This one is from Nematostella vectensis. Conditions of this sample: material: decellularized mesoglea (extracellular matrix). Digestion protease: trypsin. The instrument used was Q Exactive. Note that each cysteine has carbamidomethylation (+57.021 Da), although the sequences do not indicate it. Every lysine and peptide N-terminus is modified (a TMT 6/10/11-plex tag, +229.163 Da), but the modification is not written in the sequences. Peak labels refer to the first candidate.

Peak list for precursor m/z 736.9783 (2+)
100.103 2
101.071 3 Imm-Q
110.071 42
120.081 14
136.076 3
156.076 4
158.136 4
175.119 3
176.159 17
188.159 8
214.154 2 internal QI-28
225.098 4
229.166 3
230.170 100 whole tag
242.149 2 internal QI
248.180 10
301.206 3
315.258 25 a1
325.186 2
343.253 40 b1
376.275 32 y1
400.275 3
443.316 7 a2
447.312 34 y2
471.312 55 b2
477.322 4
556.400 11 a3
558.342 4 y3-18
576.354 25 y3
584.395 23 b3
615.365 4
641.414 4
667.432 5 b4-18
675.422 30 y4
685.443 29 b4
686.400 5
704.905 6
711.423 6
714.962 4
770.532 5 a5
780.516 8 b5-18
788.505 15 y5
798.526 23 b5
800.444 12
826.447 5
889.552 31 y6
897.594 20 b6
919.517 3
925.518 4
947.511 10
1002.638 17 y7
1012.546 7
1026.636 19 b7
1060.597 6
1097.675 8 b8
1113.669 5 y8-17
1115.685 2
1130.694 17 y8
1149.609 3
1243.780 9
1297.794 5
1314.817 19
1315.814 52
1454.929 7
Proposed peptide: LQITIVEAK (99%)
From protein: C2 domain-containing protein (NEMVEDRAFT_v1g136185, A7SX17) | Neutral mass: 1471.942 Da | Residues whose order the peaks leave open: none